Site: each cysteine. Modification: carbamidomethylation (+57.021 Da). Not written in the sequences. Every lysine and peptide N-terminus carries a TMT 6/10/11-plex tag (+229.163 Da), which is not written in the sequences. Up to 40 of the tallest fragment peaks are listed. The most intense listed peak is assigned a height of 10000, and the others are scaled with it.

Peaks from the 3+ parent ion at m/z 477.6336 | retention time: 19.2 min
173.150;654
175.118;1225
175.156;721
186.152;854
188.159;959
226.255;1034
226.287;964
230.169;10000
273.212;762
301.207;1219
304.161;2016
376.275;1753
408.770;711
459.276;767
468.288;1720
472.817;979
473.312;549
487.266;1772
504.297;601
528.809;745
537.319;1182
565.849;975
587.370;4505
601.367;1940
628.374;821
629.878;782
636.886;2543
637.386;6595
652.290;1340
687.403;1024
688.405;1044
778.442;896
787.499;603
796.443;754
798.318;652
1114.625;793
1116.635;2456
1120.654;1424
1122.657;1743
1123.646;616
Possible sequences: {"AGEKPNK": "good, 90%"}
Error: -5.0 ppm
Protein's organism: Homo sapiens
Measured neutral mass: 1429.879 Da
Peak assignments: 230.169 (whole tag) | 587.370 (y3) | 487.266 (b3) | 376.275 (y1) | 301.207 (b1) | 472.817 (y4^2) | 565.849 (y6^2) | 459.276 (a3) | 273.212 (a1)

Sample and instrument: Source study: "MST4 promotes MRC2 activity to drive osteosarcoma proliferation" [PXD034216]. organism=Homo sapiens. Cell pellets lysed in SDT buffer, FASP trypsin digestion, TMT 6-plex labelling, high-pH reverse-phase fractionation, nanoLC C18 separation, Orbitrap data-dependent top10 HCD acquisition in positive mode. The sample: strain: SaOS-2; material: osteosarcoma cells; tmt mix: MST4 overexpression and empty vector control, three replicates each. Digestion protease: trypsin. Tandem mass spectra were obtained on Orbitrap Fusion by means of HCD fragmentation.